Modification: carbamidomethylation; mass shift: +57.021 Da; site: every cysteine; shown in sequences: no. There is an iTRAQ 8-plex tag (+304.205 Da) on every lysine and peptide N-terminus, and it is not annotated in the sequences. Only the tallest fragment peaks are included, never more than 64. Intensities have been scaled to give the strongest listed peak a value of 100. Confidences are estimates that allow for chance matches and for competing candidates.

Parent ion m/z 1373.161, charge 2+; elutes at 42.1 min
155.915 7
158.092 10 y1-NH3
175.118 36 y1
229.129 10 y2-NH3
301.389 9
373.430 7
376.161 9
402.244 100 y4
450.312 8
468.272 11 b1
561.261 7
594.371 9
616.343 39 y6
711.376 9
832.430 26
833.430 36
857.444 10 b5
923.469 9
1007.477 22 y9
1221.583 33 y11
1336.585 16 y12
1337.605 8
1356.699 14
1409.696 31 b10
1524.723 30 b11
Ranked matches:
* YGGQFPSRPDN(deam)VN(deam)FEDVDGVAR, probable
Mods: deamidation on N11 and deamidation on N13
Elemental formula: C113[13C]7H177N32[15N]O41
Explained intensity: 69%
Cleavages seen: 8 of 21
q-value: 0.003
Neutral mass: 2744.307 Da

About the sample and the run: This sample is of Penaeus vannamei origin. The sample: material: hepatopancreas; treatment: white spot syndrome virus infection; time: 12 h post infection. Enzyme: trypsin. The instrument used was Q Exactive HF.